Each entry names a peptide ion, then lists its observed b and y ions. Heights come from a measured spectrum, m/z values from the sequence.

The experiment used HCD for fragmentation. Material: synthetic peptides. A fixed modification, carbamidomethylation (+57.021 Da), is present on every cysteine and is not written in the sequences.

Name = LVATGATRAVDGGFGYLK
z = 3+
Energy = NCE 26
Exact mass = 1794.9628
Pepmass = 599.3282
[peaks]
147.113 (1%) (y1)
213.160 (18%) (b2)
260.197 (1%) (y2)
284.197 (4%) (b3)
677.859 (2%) (y13++)
706.370 (14%) (y14++)
741.393 (4%) (y7)
756.894 (19%) (y15++)
792.412 (100%) (y16++)
841.947 (9%) (y17++)
856.420 (2%) (y8)

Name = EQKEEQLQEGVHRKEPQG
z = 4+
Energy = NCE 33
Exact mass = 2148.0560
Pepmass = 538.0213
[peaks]
204.098 (12%) (y2)
258.108 (12%) (b2)
301.151 (83%) (y3)
386.203 (3%) (b3)
422.218 (2%) (y11+++)
426.228 (12%) (y7++)
430.193 (3%) (y4)
459.913 (2%) (y12+++)
475.762 (7%) (y8++)
479.232 (29%) (b12+++)
504.273 (59%) (y9++)
507.249 (2%) (b8++)
515.246 (14%) (b4)
558.288 (5%) (y5)
568.794 (100%) (y10++)
631.326 (15%) (y16+++)
632.823 (93%) (y11++)
689.365 (59%) (y12++)
714.389 (10%) (y6)
753.395 (3%) (y13++)
772.347 (7%) (b6)
851.448 (14%) (y7)
882.437 (3%) (y15++)
946.485 (2%) (y16++)
1007.538 (8%) (y9)
1136.581 (3%) (y10)

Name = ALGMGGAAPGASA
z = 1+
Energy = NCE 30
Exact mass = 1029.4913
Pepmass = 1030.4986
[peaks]
177.087 (1%) (y2)
242.150 (5%) (b3)
248.124 (3%) (y3)
305.146 (2%) (y4)
402.198 (100%) (y5)
473.235 (23%) (y6)
487.233 (3%) (b6)
558.270 (13%) (b7)
629.308 (12%) (b8)
658.315 (1%) (y9)
783.382 (4%) (b10)
846.377 (1%) (y11)
854.419 (3%) (b11)
941.451 (1%) (b12)

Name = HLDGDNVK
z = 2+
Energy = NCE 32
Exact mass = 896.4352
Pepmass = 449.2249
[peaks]
147.113 (87%) (y1)
251.150 (95%) (b2)
360.224 (40%) (y3)
532.273 (29%) (y5)
538.226 (44%) (b5)
647.299 (97%) (y6)
652.269 (95%) (b6)
751.337 (11%) (b7)
760.384 (100%) (y7)

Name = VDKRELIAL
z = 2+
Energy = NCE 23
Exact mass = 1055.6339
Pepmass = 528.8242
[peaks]
132.102 (7%) (y1)
203.139 (20%) (y2)
215.103 (4%) (b2)
316.223 (2%) (y3)
421.777 (100%) (y7++)
427.758 (34%) (b7++)
463.277 (54%) (b8++)
479.290 (5%) (y8++)
714.451 (2%) (y6)
741.425 (7%) (b6)
842.546 (3%) (y7)
854.509 (27%) (b7)
925.547 (5%) (b8)
957.573 (2%) (y8)

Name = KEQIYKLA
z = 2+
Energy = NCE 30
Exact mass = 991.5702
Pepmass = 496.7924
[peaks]
203.139 (75%) (y2)
258.145 (9%) (b2)
331.234 (19%) (y3)
331.679 (69%) (b5++)
386.203 (9%) (b3)
395.727 (4%) (b6++)
452.269 (100%) (b7++)
494.297 (18%) (y4)
499.287 (25%) (b4)
607.381 (7%) (y5)
662.351 (66%) (b5)
735.440 (15%) (y6)
790.446 (63%) (b6)
864.483 (18%) (y7)

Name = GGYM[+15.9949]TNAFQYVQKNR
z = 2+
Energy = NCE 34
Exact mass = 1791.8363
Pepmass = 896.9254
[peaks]
175.119 (23%) (y1)
278.114 (73%) (b3)
289.162 (36%) (y2)
417.257 (39%) (y3)
425.149 (23%) (b4)
468.257 (3%) (y7++)
526.197 (6%) (b5)
541.791 (4%) (y8++)
545.315 (66%) (y4)
577.309 (3%) (y9++)
634.331 (8%) (y10++)
640.240 (1%) (b6)
644.384 (46%) (y5)
684.855 (9%) (y11++)
711.277 (7%) (b7)
758.372 (5%) (y12++)
807.447 (70%) (y6)
839.904 (2%) (y13++)
858.345 (2%) (b8)
935.506 (72%) (y7)
986.404 (2%) (b9)
1082.574 (100%) (y8)
1149.467 (1%) (b10)
1153.611 (59%) (y9)
1267.654 (52%) (y10)
1368.702 (54%) (y11)
1515.737 (1%) (y12)

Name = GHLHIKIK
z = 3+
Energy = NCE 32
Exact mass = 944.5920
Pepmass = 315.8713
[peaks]
147.113 (48%) (y1)
195.088 (100%) (b2)
223.119 (6%) (b4++)
260.197 (42%) (y2)
308.172 (67%) (b3)
319.721 (16%) (y5++)
388.292 (23%) (y3)
445.231 (28%) (b4)
501.376 (15%) (y4)
558.315 (5%) (b5)
638.435 (4%) (y5)

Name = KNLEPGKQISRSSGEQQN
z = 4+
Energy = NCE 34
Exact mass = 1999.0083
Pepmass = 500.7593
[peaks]
133.061 (100%) (y1)
243.145 (7%) (b2)
261.119 (5%) (y2)
356.229 (10%) (b3)
384.224 (2%) (b7++)
417.910 (2%) (b11+++)
448.253 (10%) (b8++)
475.932 (6%) (b13+++)
485.272 (35%) (b4)
494.939 (60%) (b14+++)
504.795 (5%) (b9++)
537.953 (54%) (b15+++)
548.311 (1%) (b10++)
580.639 (34%) (b16+++)
582.325 (1%) (b5)
623.326 (3%) (b17+++)
626.362 (2%) (b11++)
639.346 (11%) (b6)
713.394 (3%) (b13++)
741.905 (6%) (b14++)
767.441 (15%) (b7)
806.426 (47%) (b15++)
870.455 (18%) (b16++)
895.500 (1%) (b8)

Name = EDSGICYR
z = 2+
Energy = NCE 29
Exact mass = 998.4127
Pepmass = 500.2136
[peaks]
175.119 (10%) (y1)
245.077 (8%) (b2)
306.152 (5%) (y4++)
334.663 (1%) (y5++)
338.182 (18%) (y2)
378.179 (5%) (y6++)
498.213 (100%) (y3)
611.297 (18%) (y4)
668.318 (28%) (y5)
755.350 (34%) (y6)
870.377 (6%) (y7)